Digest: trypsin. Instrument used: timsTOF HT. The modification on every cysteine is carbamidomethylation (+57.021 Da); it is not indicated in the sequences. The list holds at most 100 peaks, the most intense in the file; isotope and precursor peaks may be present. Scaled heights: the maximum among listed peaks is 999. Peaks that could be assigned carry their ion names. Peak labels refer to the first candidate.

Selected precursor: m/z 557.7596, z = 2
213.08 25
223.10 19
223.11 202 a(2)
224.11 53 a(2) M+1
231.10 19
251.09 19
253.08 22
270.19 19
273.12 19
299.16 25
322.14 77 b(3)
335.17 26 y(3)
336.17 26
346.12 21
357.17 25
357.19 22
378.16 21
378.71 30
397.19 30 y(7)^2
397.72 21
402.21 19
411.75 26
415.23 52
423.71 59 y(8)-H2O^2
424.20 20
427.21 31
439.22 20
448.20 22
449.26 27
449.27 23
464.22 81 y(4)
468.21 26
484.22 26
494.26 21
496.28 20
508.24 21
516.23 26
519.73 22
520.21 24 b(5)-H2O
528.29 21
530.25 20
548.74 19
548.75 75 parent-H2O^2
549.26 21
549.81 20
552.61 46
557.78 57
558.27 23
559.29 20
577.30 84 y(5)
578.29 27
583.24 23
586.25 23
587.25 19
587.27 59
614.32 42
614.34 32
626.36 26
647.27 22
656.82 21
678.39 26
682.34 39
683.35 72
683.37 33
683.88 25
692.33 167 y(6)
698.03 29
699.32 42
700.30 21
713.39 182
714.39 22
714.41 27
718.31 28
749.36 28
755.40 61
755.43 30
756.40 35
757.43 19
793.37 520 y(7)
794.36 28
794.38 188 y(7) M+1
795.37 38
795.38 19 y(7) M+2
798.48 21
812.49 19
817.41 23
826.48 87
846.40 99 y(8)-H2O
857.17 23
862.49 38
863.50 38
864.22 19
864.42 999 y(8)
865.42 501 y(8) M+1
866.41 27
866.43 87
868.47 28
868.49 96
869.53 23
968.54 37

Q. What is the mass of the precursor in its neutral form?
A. It is 1113.505 Da, since (m/z − 1.00728) × 2 gives that value.

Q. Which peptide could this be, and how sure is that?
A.
#1 SYATDIEGMK 99%

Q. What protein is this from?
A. Uncharacterized protein (NEF87_000605, A0ABY6HLE5), residues 106 to 115.

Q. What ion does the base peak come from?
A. m/z 864.42, ion y(8), the last 8 residues (ATDIEGMK), charge 1+.

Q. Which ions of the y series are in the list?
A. y3, y4, y5, y6, y7 and y8.

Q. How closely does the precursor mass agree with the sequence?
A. Computed m/z 557.7579, giving +3.1 ppm error.